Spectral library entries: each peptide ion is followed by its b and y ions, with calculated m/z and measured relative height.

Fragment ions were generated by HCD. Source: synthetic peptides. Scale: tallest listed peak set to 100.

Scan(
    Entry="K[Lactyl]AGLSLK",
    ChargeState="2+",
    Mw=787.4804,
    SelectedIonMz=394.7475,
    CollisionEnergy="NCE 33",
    masses=[147.113, 260.197, 272.160, 329.182, 347.229, 442.266, 460.313, 517.334, 529.298, 588.372],
    heights=[78, 49, 20, 52, 44, 10, 9, 78, 5, 100],
    annotation=["y1", "y2", "b2", "b3", "y3", "b4", "y4", "y5", "b5", "y6"]
)

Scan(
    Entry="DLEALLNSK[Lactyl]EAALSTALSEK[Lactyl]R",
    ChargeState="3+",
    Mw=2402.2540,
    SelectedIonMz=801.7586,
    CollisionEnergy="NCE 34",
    masses=[175.119, 229.118, 296.158, 358.161, 375.235, 429.198, 504.278, 542.282, 591.310, 593.304, 628.822, 655.366, 664.341, 704.394, 775.431, 856.441, 876.479, 963.511, 1076.595, 1147.632, 1185.600, 1218.669, 1256.637, 1327.674, 1347.711, 1547.828],
    heights=[22, 45, 3, 48, 32, 56, 21, 40, 73, 2, 3, 13, 3, 73, 57, 3, 43, 100, 39, 25, 6, 23, 5, 5, 18, 3],
    annotation=["y1", "b2", "y4(2+)", "b3", "y2", "b4", "y3", "b5", "y4", "b10(2+)", "b11(2+)", "b6", "b12(2+)", "y5", "y6", "b8", "y7", "y8", "y9", "y10", "b10", "y11", "b11", "b12", "y12", "y13"]
)

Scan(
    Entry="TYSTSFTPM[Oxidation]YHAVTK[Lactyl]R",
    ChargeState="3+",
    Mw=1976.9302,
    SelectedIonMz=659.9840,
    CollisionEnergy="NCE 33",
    masses=[175.119, 265.118, 352.150, 375.235, 392.227, 473.759, 476.283, 547.277, 575.351, 595.803, 646.327, 646.388, 719.861, 763.377, 783.447, 813.901, 857.417, 946.510, 1093.546, 1190.599, 1291.646],
    heights=[16, 46, 9, 5, 7, 5, 22, 9, 21, 100, 28, 39, 7, 11, 39, 9, 20, 31, 12, 53, 6],
    annotation=["y1", "b2", "b3", "y2", "y6(2+)", "y7(2+)", "y3", "y8(2+)", "y4", "y9(2+)", "y10(2+)", "y5", "y11(2+)", "y12(2+)", "y6", "y13(2+)", "y14(2+)", "y7", "y8", "y9", "y10"]
)

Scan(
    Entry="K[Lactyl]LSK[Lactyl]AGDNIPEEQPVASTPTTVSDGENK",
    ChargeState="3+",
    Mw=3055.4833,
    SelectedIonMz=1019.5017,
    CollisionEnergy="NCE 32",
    masses=[147.113, 201.123, 261.156, 314.207, 390.198, 401.239, 447.220, 479.746, 524.251, 536.288, 574.775, 601.356, 649.279, 653.810, 672.393, 713.857, 729.414, 748.347, 751.870, 826.412, 844.441, 849.395, 950.443, 954.981, 958.484, 993.469, 1005.505, 1047.495, 1071.568, 1148.543, 1235.575, 1297.663, 1306.612, 1328.633, 1405.681, 1426.706, 1502.733, 1554.765],
    heights=[3, 2, 5, 30, 1, 9, 21, 4, 7, 11, 10, 15, 25, 6, 10, 2, 6, 14, 34, 5, 2, 25, 3, 7, 26, 12, 3, 97, 100, 19, 28, 2, 25, 1, 2, 9, 35, 11],
    annotation=["y1", "b3(2+)", "y2", "b2", "y3", "b3", "y4", "b8(2+)", "y10(2+)", "b9(2+)", "y11(2+)", "b4", "y6", "y13(2+)", "b5", "b12(2+)", "b6", "y7", "y15(2+)", "b14(2+)", "b7", "y8", "y9", "b17(2+)", "b8", "y19(2+)", "b18(2+)", "y10", "b9", "y11", "y12", "b11", "y13", "y25(2+)", "y14", "b12", "y15", "b13"]
)

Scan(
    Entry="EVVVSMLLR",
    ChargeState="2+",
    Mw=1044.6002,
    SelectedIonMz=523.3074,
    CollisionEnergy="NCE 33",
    masses=[175.119, 229.118, 288.203, 328.187, 401.287, 532.328, 619.360, 718.428, 817.496],
    heights=[48, 39, 9, 9, 10, 13, 100, 74, 57],
    annotation=["y1", "b2", "y2", "b3", "y3", "y4", "y5", "y6", "y7"]
)

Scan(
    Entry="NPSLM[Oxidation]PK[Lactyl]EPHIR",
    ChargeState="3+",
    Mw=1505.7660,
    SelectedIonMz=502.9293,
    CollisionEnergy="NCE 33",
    masses=[175.119, 212.103, 213.135, 261.661, 288.203, 299.135, 412.219, 425.262, 426.240, 474.767, 522.315, 548.284, 559.254, 604.826, 651.357, 851.473, 948.526, 1095.562],
    heights=[20, 9, 1, 17, 9, 2, 1, 5, 4, 100, 65, 8, 2, 1, 23, 12, 44, 2],
    annotation=["y1", "b2", "y3(2+)", "y4(2+)", "y2", "b3", "b4", "y3", "y6(2+)", "y7(2+)", "y4", "y8(2+)", "b5", "y9(2+)", "y5", "y6", "y7", "y8"]
)

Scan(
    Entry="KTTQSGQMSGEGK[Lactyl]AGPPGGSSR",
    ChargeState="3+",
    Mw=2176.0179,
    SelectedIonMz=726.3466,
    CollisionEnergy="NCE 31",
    masses=[175.119, 230.150, 262.151, 280.643, 329.169, 331.198, 349.183, 357.680, 406.204, 459.256, 463.226, 475.224, 493.257, 521.767, 546.288, 560.279, 586.289, 657.331, 696.825, 714.353, 723.836, 731.368, 785.390, 862.409, 886.418, 949.441, 985.506, 1006.462, 1042.528, 1135.505, 1192.526, 1228.592, 1315.624, 1463.679, 1520.701],
    heights=[57, 6, 2, 4, 61, 4, 4, 13, 3, 3, 10, 2, 10, 2, 6, 32, 6, 60, 2, 100, 3, 6, 79, 5, 7, 2, 3, 4, 8, 13, 8, 2, 2, 2, 5],
    annotation=["y1", "b2", "y2", "y6(2+)", "y7(2+)", "b3", "y3", "y8(2+)", "y4", "b4", "y5", "b9(2+)", "y10(2+)", "y11(2+)", "b5", "y6", "y12(2+)", "y7", "b13(2+)", "y8", "y15(2+)", "b7", "y9", "b8", "b18(2+)", "b9", "y10", "b10", "y11", "b11", "b12", "y13", "y14", "b14", "b15"]
)

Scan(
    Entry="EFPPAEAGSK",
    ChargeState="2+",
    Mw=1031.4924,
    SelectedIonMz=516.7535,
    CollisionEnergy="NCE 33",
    masses=[147.113, 234.145, 277.118, 291.166, 330.172, 362.203, 378.698, 491.246, 562.283, 659.336, 756.389],
    heights=[21, 3, 4, 5, 34, 9, 100, 4, 10, 79, 50],
    annotation=["y1", "y2", "b2", "y3", "y7(2+)", "y4", "y8(2+)", "y5", "y6", "y7", "y8"]
)

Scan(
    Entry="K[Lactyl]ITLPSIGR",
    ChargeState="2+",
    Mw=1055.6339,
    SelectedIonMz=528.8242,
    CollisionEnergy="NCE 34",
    masses=[175.119, 232.140, 265.158, 314.207, 372.224, 415.255, 432.257, 529.309, 642.393, 743.441, 856.525],
    heights=[11, 3, 2, 16, 1, 18, 2, 55, 15, 100, 13],
    annotation=["y1", "y2", "y5(2+)", "b2", "y7(2+)", "b3", "y4", "y5", "y6", "y7", "y8"]
)

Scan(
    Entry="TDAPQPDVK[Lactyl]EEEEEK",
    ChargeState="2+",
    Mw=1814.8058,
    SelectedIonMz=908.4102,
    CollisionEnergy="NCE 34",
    masses=[147.113, 217.082, 276.155, 288.119, 385.172, 405.198, 513.230, 534.241, 546.259, 652.299, 663.283, 764.854, 792.326, 992.442, 1091.510, 1206.537, 1303.590, 1431.649, 1528.701],
    heights=[9, 27, 7, 12, 6, 5, 4, 7, 2, 12, 11, 6, 10, 14, 10, 7, 100, 2, 7],
    annotation=["y1", "b2", "y2", "b3", "b4", "y3", "b5", "y4", "y8(2+)", "y10(2+)", "y5", "y12(2+)", "y6", "y7", "y8", "y9", "y10", "y11", "y12"]
)

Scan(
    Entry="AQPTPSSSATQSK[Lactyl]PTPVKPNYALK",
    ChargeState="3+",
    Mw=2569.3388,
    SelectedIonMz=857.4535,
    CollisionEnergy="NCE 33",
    masses=[147.113, 200.103, 260.197, 297.156, 331.234, 398.203, 515.308, 614.358, 705.393, 714.417, 757.932, 833.488, 872.486, 928.437, 951.520, 995.036, 1029.609, 1038.552, 1087.079, 1130.657, 1137.602, 1186.129, 1227.710, 1427.826, 1514.858],
    heights=[13, 73, 6, 4, 6, 9, 11, 12, 60, 6, 4, 20, 13, 14, 11, 14, 40, 21, 92, 6, 9, 50, 100, 13, 16],
    annotation=["y1", "b2", "y2", "b3", "y3", "b4", "y9(2+)", "y11(2+)", "y6", "y12(2+)", "y13(2+)", "y7", "y15(2+)", "b10", "y17(2+)", "y18(2+)", "y9", "y19(2+)", "y20(2+)", "y10", "y21(2+)", "y22(2+)", "y11", "y12", "y13"]
)

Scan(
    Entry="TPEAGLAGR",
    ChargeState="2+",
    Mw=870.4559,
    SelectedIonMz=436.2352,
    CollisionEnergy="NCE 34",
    masses=[175.119, 199.108, 232.140, 303.178, 337.185, 416.262, 473.283, 544.320, 673.363],
    heights=[26, 1, 100, 1, 1, 4, 1, 6, 4],
    annotation=["y1", "b2", "y2", "y3", "y7(2+)", "y4", "y5", "y6", "y7"]
)